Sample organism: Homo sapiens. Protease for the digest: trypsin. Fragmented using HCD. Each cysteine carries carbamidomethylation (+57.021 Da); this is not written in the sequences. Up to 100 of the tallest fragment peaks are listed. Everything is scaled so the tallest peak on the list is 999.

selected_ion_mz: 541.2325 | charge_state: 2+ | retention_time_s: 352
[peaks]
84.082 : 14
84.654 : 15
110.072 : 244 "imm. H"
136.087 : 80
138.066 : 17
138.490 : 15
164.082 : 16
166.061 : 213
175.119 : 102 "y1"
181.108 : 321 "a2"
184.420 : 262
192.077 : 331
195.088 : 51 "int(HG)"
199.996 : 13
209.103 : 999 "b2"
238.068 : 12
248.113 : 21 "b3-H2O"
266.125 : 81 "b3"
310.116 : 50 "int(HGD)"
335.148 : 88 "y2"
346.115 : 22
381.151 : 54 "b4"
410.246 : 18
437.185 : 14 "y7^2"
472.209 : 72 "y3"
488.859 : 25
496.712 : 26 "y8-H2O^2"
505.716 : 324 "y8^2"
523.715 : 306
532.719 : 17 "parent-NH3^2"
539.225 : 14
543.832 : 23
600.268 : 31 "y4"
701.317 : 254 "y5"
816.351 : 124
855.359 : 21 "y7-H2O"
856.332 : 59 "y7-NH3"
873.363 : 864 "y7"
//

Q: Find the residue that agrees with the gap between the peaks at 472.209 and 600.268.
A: Taking the difference yields 128.059, in agreement with glutamine (Q), residue mass 128.059.

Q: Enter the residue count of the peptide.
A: 9 residues in total.

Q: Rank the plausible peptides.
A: AHGDTQHCR (99%)

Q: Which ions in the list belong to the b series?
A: b2, b3 and b4.